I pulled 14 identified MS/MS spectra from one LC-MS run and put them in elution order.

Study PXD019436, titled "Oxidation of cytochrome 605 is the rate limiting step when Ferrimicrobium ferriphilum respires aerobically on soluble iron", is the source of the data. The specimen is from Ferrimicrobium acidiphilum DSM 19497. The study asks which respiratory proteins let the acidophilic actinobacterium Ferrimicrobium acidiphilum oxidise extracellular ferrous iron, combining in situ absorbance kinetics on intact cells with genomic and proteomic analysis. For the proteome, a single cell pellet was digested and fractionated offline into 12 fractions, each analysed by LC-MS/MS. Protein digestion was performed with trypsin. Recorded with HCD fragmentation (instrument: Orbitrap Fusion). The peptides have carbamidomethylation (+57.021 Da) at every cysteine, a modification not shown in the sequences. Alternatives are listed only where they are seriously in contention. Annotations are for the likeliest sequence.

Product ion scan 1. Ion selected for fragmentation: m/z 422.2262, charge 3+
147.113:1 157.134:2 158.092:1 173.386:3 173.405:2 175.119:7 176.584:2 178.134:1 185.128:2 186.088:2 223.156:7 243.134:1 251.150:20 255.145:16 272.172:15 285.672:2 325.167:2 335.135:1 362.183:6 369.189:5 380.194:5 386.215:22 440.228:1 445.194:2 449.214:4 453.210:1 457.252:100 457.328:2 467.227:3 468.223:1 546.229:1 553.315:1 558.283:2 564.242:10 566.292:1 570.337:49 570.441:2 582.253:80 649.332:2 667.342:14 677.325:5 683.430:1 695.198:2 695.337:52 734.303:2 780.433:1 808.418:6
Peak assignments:
175.119: y_1+
272.172: y_2+
386.215: y_3+
457.252: y_4+
570.337: y_5+
285.672: y_5++
251.150: b_2+
380.194: b_3+
467.227: b_4+
582.253: b_5+
695.337: b_6+
808.418: b_7+
440.228: b_8++
158.092: y_1-NH3+
255.145: y_2-NH3+
369.189: y_3-NH3+
553.315: y_5-NH3+
780.433: y_7-H2O+
362.183: b_3-H2O+
449.214: b_4-H2O+
564.242: b_5-H2O+
677.325: b_6-H2O+
223.156: a_2+
667.342: a_6+
157.134: int(LA-CO)
185.128: int(LA)
186.088: int(AN)
243.134: int(LE)
445.194: int(LESD)
Interpretation: HLESDILANPR
Estimated confidence: 99%
Explained intensity: 94%
Order taken from the database: H1-L2

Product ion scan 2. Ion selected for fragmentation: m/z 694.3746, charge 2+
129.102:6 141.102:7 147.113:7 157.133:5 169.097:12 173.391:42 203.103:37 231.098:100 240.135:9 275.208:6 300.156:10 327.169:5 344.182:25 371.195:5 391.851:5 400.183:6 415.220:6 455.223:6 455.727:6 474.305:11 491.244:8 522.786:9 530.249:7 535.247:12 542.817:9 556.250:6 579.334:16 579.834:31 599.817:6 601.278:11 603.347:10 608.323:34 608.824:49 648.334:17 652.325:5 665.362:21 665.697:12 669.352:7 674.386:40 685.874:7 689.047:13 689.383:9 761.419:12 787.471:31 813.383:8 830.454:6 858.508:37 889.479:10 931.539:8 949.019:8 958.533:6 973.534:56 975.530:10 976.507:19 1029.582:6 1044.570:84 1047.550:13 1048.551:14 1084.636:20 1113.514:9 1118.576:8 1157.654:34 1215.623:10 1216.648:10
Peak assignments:
147.113: y_1+
275.208: y_2+
474.305: y_4+
603.347: y_5+
674.386: y_6+
787.471: y_7+
858.508: y_8+
973.534: y_9+
1044.570: y_10+
522.786: y_10++
1157.654: y_11+
579.334: y_11++
231.098: b_2+
344.182: b_3+
415.220: b_4+
530.249: b_5+
601.278: b_6+
129.102: y_1-H2O+
203.103: a_2+
300.156: int(IAD)
371.195: int(IADA)
400.183: int(AEQA)
Interpretation: TEIADAIAEQAKK
Estimated confidence: 99%
Explained intensity: 52%
Order taken from the database: T1-E2, Q10-A11

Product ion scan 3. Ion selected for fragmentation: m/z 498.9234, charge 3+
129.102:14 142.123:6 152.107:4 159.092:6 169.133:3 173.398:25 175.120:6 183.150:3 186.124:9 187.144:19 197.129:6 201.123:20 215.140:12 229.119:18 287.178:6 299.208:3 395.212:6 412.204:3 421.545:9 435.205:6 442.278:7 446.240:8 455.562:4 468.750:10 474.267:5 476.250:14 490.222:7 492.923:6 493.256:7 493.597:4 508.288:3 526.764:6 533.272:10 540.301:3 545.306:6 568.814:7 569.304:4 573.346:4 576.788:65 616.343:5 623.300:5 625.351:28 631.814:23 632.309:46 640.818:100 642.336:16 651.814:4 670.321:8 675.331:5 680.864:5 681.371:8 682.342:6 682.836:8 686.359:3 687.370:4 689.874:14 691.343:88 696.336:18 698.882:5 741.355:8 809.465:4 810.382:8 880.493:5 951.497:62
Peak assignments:
175.120: y_1+
573.346: y_4+
287.178: y_4++
395.212: y_6++
468.750: y_7++
533.272: y_8++
576.788: y_9++
640.818: y_10++
691.343: y_11++
215.140: b_2+
631.814: y_10-H2O++
632.309: y_10-NH3++
682.342: y_11-H2O++
197.129: b_2-H2O+
187.144: a_2+
492.923: precursor-H2O+++
493.256: precursor-H2O+++ iso1
Interpretation: LTQSEFTDRLER
Estimated confidence: 99%
Explained intensity: 50%
Order taken from the database: T7-D8, R9-E11

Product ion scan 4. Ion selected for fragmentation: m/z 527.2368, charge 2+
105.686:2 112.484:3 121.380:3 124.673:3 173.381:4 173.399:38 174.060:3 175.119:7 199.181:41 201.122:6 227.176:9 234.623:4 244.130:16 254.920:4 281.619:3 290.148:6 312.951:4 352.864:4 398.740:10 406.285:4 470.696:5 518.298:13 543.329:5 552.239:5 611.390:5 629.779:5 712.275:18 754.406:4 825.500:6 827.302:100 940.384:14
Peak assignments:
175.119: y_1+
290.148: y_2+
552.239: y_4+
712.275: y_5+
827.302: y_6+
940.384: y_7+
470.696: y_7++
227.176: b_2+
199.181: a_2+
Interpretation: LIDCFDDR
Estimated confidence: 99%
Explained intensity: 58%
Order taken from the database: F5-D6

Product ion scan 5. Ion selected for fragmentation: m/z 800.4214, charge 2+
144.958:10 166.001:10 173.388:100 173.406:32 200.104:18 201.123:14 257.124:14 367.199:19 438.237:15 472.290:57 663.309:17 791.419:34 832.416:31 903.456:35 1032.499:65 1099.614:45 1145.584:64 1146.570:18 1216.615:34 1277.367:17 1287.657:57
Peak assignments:
472.290: y_4+
832.416: y_8+
903.456: y_9+
1032.499: y_10+
1145.584: y_11+
1216.615: y_12+
1287.657: y_13+
200.104: b_2+
367.199: b_4-NH3+
438.237: b_5-NH3+
791.419: precursor-H2O++
201.123: int(SL)
Interpretation: QAIAAIEAGTSDPSLR
Estimated confidence: 99%
Explained intensity: 63%
Order taken from the database: Q1-A2, G9-D12, P13-R16

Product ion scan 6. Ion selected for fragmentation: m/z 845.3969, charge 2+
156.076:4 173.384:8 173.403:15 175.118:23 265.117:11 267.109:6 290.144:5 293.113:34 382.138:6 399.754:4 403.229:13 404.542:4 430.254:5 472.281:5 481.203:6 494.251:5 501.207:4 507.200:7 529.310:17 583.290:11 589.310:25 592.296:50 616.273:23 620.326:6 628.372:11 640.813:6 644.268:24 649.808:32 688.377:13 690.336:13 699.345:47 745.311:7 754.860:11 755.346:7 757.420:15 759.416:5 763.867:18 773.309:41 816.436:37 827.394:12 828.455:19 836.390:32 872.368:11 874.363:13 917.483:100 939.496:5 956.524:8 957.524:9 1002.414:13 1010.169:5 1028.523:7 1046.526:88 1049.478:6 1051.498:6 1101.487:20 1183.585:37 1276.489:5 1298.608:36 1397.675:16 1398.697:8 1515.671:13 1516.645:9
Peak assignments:
175.118: y_1+
290.144: y_2+
403.229: y_3+
589.310: y_4+
688.377: y_5+
759.416: y_6+
816.436: y_7+
917.483: y_8+
1046.526: y_9+
1183.585: y_10+
592.296: y_10++
1298.608: y_11+
649.808: y_11++
1397.675: y_12+
699.345: y_12++
763.867: y_13++
293.113: b_2+
644.268: b_5+
773.309: b_6+
874.363: b_7+
1002.414: b_9+
1101.487: b_10+
1515.671: b_13+
1028.523: y_9-H2O+
583.290: y_10-H2O++
640.813: y_11-H2O++
690.336: y_12-H2O++
754.860: y_13-H2O++
755.346: y_13-NH3++
265.117: a_2+
616.273: a_5+
745.311: a_6+
836.390: precursor-H2O++
267.109: int(HE)
382.138: int(DHE)
481.203: int(EVDH)
Interpretation: YEVDHETGAVWLDR
Estimated confidence: 99%
Explained intensity: 80%
Order taken from the database: none

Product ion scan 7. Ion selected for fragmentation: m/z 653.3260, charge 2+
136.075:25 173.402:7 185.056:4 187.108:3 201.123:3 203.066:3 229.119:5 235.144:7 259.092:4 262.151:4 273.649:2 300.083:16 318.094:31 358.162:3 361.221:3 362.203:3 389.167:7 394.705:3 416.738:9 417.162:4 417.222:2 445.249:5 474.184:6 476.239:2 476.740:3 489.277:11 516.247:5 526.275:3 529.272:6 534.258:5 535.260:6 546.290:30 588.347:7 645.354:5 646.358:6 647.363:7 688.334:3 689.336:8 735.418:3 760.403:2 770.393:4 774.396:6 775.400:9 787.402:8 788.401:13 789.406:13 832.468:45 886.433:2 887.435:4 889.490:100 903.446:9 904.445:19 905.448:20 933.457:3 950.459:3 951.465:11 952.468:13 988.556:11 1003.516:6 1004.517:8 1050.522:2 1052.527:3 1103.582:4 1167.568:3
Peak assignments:
262.151: y_2+
361.221: y_3+
489.277: y_4+
588.347: y_5+
735.418: y_6+
832.468: y_7+
416.738: y_7++
889.490: y_8+
445.249: y_8++
988.556: y_9+
1103.582: y_10+
203.066: b_2+
318.094: b_3+
417.162: b_4+
474.184: b_5+
185.056: b_2-H2O+
300.083: b_3-H2O+
389.167: a_4+
187.108: int(VS)
Interpretation: DSDVGPFVQVSR
Estimated confidence: 99%
Explained intensity: 47%
Order taken from the database: D1-S2, S11-R12

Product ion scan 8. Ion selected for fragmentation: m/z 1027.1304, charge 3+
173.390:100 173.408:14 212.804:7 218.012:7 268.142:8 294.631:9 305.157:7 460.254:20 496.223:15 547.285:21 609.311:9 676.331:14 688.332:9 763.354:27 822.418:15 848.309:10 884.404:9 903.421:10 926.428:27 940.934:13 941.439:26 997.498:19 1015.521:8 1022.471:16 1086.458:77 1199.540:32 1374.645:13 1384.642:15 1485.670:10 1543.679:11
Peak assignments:
460.254: y_4+
547.285: y_5+
676.331: y_6+
763.354: y_7+
926.428: y_8+
1086.458: y_9+
1199.540: y_10+
1384.642: y_12+
1485.670: y_13+
496.223: b_5+
609.311: b_6+
822.418: b_9+
1374.645: b_15+
Interpretation: GAGFYIGGVSSGSYAYGTNAICYSESPTSR
Estimated confidence: 90%
Explained intensity: 51%
Order taken from the database: G1-Y5, G7-V9, S10-A15, Y16-G17, N19-A20, P27-R30

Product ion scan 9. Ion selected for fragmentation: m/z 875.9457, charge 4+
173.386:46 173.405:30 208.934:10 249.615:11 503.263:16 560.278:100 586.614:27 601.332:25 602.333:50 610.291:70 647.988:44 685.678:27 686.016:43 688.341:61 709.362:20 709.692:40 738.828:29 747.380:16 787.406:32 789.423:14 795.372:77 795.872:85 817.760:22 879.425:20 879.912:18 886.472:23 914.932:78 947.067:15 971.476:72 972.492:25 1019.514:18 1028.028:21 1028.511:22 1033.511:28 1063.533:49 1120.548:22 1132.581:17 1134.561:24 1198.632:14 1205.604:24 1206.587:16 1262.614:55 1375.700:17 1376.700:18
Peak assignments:
503.263: y_5+
560.278: y_6+
688.341: y_7+
787.406: y_8+
886.472: y_9+
1033.511: y_10+
1134.561: y_11+
1205.604: y_12+
1262.614: y_13+
1375.700: y_14+
738.828: b_17++
795.372: b_18++
879.425: b_20++
586.614: b_20+++
914.932: b_21++
610.291: b_21+++
971.476: b_22++
647.988: b_22+++
1028.028: b_23++
685.678: b_23+++
1063.533: b_24++
709.362: b_24+++
686.016: b_23+++ iso1
709.692: b_24+++ iso1
795.872: b_18++ iso1
1376.700: y_14+ iso1
Interpretation: HAGTIGGSTAHGDGAADLPAALLALGATM[+15.9949]VVQGPSGSR
Estimated confidence: 90%
Explained intensity: 74%
Order taken from the database: H1-D17, P19-A20, P34-R38

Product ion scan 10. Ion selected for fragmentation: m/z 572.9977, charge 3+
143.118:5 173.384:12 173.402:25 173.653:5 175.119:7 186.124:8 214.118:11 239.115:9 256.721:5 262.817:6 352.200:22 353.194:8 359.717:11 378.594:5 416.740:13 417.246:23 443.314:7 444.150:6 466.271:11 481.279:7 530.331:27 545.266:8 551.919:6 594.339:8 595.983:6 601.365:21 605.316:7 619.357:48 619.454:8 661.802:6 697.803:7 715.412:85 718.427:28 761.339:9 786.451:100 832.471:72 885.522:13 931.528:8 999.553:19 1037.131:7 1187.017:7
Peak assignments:
175.119: y_1+
417.246: y_3+
530.331: y_4+
601.365: y_5+
715.412: y_6+
786.451: y_7+
885.522: y_8+
999.553: y_9+
239.115: b_2+
352.200: b_3+
619.357: b_6+
718.427: b_7+
359.717: b_7++
832.471: b_8+
416.740: b_8++
931.528: b_9+
466.271: b_9++
594.339: b_12++
186.124: int(VN-CO)
214.118: int(VN)
481.279: int(PGLVN)
Interpretation: THLPGLVNVANALLER
Estimated confidence: 99%
Explained intensity: 78%
Order taken from the database: T1-H2, P4-L6, L14-E15

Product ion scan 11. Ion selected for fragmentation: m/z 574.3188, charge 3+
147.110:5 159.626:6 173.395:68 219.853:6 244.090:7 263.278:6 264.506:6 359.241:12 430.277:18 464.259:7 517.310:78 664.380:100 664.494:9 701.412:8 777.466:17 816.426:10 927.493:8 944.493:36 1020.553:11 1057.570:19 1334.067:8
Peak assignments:
359.241: y_3+
430.277: y_4+
517.310: y_5+
664.380: y_6+
777.466: y_7+
1020.553: y_9+
701.412: b_6+
816.426: b_7+
944.493: b_8+
1057.570: b_9+
Interpretation: TKVQMIDQLFSAIAR
Estimated confidence: 99%
Explained intensity: 70%
Order taken from the database: T1-I6, I13-R15

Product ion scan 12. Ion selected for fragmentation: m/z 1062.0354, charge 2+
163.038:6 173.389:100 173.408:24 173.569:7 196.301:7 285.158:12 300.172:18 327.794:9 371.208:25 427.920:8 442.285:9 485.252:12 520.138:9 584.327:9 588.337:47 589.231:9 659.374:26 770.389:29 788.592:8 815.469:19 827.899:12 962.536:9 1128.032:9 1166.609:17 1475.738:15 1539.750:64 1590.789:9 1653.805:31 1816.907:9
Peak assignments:
588.337: y_6+
659.374: y_7+
815.469: y_9+
962.536: y_10+
1166.609: y_12+
1539.750: y_15+
770.389: y_15++
1653.805: y_16+
300.172: b_2+
371.208: b_3+
584.327: b_5+
285.158: int(AVN)
Interpretation: LWAVNPEM[+15.9949]GFFGVAPGTSVK
Estimated confidence: 90%
Explained intensity: 54%
Order taken from the database: L1-W2, P6-M8, G9-F10, G12-V13, P15-K20

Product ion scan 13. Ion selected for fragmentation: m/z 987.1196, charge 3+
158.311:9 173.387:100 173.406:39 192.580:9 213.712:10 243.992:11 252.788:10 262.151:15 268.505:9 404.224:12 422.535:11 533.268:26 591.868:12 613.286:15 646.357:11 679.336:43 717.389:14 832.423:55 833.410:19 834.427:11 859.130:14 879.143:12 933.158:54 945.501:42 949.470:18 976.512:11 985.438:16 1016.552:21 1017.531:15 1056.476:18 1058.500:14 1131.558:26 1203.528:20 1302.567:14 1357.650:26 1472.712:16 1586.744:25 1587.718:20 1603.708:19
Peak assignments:
262.151: y_2+
404.224: y_4+
533.268: y_5+
646.357: y_6+
717.389: y_7+
832.423: y_8+
945.501: y_9+
1016.552: y_10+
1131.558: y_11+
1357.650: y_13+
679.336: y_13++
1586.744: y_16+
613.286: b_6+
985.438: b_10+
1056.476: b_11+
1203.528: b_12+
1302.567: b_13+
Interpretation: VEDPATGDSIAM[+15.9949]VADGGPEDAIDALEAASR
Estimated confidence: 99%
Explained intensity: 47%
Order taken from the database: V1-T6, G7-I10, D15-G17, P18-E19, S29-R30

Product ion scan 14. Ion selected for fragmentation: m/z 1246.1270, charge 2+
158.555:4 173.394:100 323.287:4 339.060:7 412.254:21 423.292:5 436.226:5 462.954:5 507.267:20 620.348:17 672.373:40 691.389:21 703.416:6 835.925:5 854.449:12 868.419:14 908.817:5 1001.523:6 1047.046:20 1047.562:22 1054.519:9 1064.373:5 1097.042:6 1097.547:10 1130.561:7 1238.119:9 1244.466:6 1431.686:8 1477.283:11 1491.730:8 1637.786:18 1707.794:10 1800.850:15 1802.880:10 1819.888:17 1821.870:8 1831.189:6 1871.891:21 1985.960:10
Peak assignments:
412.254: y_4+
672.373: y_6+
1637.786: y_13+
1800.850: y_14+
1871.891: y_15+
1097.042: y_18++
436.226: b_4+
507.267: b_5+
620.348: b_6+
691.389: b_7+
854.449: b_8+
1001.523: b_9+
1130.561: b_10+
1431.686: b_12+
1819.888: b_15+
1802.880: b_15-NH3+
1097.547: y_18++ iso1
Interpretation: VAQHAIAYFEDWFQIPYPAPK
Estimated confidence: 99%
Explained intensity: 48%
Order taken from the database: V1-Q3, D11-W12, F13-I15, P16-Y17, P18-K21